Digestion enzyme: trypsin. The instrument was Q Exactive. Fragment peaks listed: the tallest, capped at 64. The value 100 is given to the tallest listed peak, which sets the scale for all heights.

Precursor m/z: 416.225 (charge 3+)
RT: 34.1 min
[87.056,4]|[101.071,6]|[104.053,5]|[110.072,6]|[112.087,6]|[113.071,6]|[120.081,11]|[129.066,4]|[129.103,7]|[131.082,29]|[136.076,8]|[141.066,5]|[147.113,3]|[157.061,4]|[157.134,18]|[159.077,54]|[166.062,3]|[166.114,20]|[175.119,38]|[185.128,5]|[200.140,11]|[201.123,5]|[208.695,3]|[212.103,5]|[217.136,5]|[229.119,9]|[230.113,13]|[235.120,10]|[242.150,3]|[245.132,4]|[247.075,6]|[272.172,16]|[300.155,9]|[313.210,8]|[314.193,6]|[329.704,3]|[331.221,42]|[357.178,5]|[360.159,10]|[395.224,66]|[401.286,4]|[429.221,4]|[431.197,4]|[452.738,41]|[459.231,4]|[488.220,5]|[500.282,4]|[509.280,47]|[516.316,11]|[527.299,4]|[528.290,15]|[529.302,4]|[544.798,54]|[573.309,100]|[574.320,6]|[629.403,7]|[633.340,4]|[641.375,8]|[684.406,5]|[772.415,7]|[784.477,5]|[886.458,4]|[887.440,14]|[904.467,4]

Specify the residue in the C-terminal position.
Arginine (R).

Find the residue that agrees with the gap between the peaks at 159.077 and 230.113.
Spacing 71.036 -> alanine (A), residue mass 71.037.

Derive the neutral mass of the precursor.
1245.653 Da, calculated as (m/z − 1.00728) × 3.

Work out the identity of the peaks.
175.119 -> y1, 331.221 -> y2, 166.114 -> y2++, 329.704 -> y5++, 395.224 -> y6++, 904.467 -> y7, 452.738 -> y7++, 509.280 -> y8++, 544.798 -> y9++, 573.309 -> y10++, 159.077 -> b2, 230.113 -> b3, 313.210 -> y2-H2O, 314.193 -> y2-NH3, 429.221 -> y3-NH3, 528.290 -> y4-NH3, 641.375 -> y5-NH3, 772.415 -> y6-NH3, 886.458 -> y7-H2O, 887.440 -> y7-NH3, 141.066 -> b2-H2O, 212.103 -> b3-H2O, 131.082 -> a2, 101.071 -> int GA-CO, 129.066 -> int GA, 157.134 -> int AI-CO, 185.128 -> int AI, 201.123 -> int ID-CO, 217.136 -> int MI-CO, 229.119 -> int ID, 242.150 -> int GAI, 245.132 -> int MI, 247.075 -> int DM, 300.155 -> int AID, 357.178 -> int GAID, 360.159 -> int IDM, 431.197 -> int AIDM, 459.231 -> int DMIV, 104.053 -> M immonium, 112.087 -> R-NH3 immonium

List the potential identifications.
TGAIDMIVDRR, probability 0.99

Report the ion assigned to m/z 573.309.
Ion: y10++. m/z: 573.309. Corresponds to the last 10 residues (GAIDMIVDRR), charge 2+.

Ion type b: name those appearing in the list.
b2 and b3.